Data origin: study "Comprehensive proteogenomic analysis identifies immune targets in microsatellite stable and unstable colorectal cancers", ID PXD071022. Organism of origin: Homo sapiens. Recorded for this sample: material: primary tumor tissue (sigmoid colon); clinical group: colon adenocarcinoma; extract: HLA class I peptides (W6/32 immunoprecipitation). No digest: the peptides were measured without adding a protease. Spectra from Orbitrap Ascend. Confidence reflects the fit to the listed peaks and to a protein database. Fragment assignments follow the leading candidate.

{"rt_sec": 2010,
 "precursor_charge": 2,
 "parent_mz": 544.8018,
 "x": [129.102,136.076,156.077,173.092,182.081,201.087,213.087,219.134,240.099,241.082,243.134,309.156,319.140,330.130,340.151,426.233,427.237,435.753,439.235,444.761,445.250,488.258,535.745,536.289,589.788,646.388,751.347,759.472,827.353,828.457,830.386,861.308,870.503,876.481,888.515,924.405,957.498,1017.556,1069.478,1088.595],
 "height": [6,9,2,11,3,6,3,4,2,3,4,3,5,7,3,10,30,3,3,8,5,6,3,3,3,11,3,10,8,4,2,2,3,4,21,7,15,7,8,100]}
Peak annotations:
y5	646.388
y6 +I	759.472
y7 +E	888.515
y7++	444.761
y8 +E	1017.556
b2 +AE	201.087
b3 +E	330.130
b7	828.457
b8 +E	957.498
y2-H2O	243.134
y7-H2O	870.503
y7-H2O++	435.753
a2	173.092
p-NH3++	536.289
p	1088.595
Matches:
- AEEITRKEL, 99%
Modifications: none
Monoisotopic mass: 1087.5873 Da
Intensity explained: 61%
Bonds covered: 6 of 8
Protein's organism: Homo sapiens
Measured neutral mass: 1087.589 Da